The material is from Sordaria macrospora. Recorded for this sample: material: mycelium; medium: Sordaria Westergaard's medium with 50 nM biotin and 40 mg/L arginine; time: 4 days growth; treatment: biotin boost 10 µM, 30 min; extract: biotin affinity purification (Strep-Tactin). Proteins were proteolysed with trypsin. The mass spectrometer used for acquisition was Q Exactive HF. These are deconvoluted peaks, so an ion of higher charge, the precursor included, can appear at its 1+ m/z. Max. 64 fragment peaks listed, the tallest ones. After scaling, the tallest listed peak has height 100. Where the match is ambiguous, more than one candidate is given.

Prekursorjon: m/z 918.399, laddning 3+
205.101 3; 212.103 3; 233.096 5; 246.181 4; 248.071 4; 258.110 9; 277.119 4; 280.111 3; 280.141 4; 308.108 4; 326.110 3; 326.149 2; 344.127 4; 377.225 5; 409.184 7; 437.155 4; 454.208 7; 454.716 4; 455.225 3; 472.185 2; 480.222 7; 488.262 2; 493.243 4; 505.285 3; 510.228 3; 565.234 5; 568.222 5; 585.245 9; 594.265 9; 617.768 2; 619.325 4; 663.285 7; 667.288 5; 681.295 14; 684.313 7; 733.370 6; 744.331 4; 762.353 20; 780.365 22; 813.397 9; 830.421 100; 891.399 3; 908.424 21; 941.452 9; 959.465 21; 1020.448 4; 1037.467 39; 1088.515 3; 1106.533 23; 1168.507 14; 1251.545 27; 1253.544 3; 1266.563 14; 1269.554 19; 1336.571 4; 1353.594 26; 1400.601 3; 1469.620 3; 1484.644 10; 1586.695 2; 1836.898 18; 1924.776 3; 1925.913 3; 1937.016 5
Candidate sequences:
* AAHEANSVQEMTMSC(cam)FEPNNQMVK - 0.99
Calculated mass: 2752.1713 Da | Explained intensity: 88% | Bonds covered: 20 of 23 | From protein: Tubulin alpha chain (SMACR_08161, A0A8S8ZBB6) | Neutral mass: 2752.175 Da | Order not fixed by the main ion series: A1-H3, V23-K24
Fragment assignments:
205.101 3 (internal-MT-CO); 212.103 3 (internal-PN); 233.096 5 (internal-MT); 246.181 4 (y2); 248.071 4 (internal-SC(cam)); 258.110 9 (internal-QE); 277.119 4 (internal-FE); 280.111 3 (internal-C(cam)F-CO); 280.141 4 (b3); 308.108 4 (internal-C(cam)F); 326.110 3 (none); 326.149 2 (internal-PNN); 344.127 4 (none); 377.225 5 (y3); 409.184 7 (b4); 437.155 4 (none); 454.208 7 (internal-PNNQ); 454.716 4 (b9^2+); 455.225 3 (none); 472.185 2 (none); 480.222 7 (b5); 488.262 2 (none); 493.243 4 (none); 505.285 3 (y4); 510.228 3 (b10-H2O^2+); 565.234 5 (none); 568.222 5 (none); 585.245 9 (internal-PNNQM); 594.265 9 (b6); 617.768 2 (none); 619.325 4 (y5); 663.285 7 (b7-H2O); 667.288 5 (none); 681.295 14 (b7); 684.313 7 (internal-PNNQMV); 733.370 6 (y6); 744.331 4 (none); 762.353 20 (b8-H2O); 780.365 22 (b8); 813.397 9 (y7-NH3); 830.421 100 (y7); 891.399 3 (b9-NH3); 908.424 21 (b9); 941.452 9 (y8-H2O); 959.465 21 (y8); 1020.448 4 (b10-NH3); 1037.467 39 (b10); 1088.515 3 (y9-H2O); 1106.533 23 (y9); 1168.507 14 (b11); 1251.545 27 (b12-H2O); 1253.544 3 (none); 1266.563 14 (y10); 1269.554 19 (b12); 1336.571 4 (y11-NH3); 1353.594 26 (y11); 1400.601 3 (b13); 1469.620 3 (b14-H2O); 1484.644 10 (y12); 1586.695 2 (none); 1836.898 18 (none); 1924.776 3 (none); 1925.913 3 (none); 1937.016 5 (none)